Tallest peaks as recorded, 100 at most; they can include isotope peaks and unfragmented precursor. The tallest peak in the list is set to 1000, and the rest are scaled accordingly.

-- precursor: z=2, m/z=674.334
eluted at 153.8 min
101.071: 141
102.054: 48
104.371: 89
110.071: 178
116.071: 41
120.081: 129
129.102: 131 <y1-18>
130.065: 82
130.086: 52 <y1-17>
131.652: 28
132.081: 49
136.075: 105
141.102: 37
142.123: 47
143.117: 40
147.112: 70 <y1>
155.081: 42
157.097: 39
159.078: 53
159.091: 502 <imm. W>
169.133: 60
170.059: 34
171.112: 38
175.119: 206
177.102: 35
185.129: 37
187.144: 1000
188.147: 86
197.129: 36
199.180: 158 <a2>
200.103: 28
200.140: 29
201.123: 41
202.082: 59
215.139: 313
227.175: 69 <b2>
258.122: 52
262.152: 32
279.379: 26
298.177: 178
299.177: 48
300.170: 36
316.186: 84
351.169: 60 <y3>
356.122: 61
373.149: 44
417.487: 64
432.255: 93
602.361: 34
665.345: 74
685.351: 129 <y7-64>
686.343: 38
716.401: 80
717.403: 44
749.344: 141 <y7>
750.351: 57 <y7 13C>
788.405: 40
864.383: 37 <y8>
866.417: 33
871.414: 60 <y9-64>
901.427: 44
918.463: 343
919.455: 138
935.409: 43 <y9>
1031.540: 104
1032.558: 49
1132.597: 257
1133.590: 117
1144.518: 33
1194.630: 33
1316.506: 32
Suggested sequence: LLWADPSVDGM[Oxidation]K
Reliability: 99%
Alternatives: -
Chemical formula: C60H94N14O19S | Explained intensity: 22% | Bond coverage: 6 of 11 | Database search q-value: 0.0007 | Protein's organism: Bordetella bronchiseptica | Measured neutral mass: 1346.653 Da | Residues whose order the peaks leave open: P6-D9, G10-M11
Probable second peptide in the scan: TITISDNGIGLSR, 2+, precursor 673.86. Ions: y1 175.119, b2 215.139, y2 262.152, b3 316.186, y4 432.255, y6 602.361, y7 716.401, y9 918.463, y10 1031.540, y11 1132.597

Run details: Biological source: Bordetella bronchiseptica. Enzyme: trypsin. Source instrument: Q Exactive.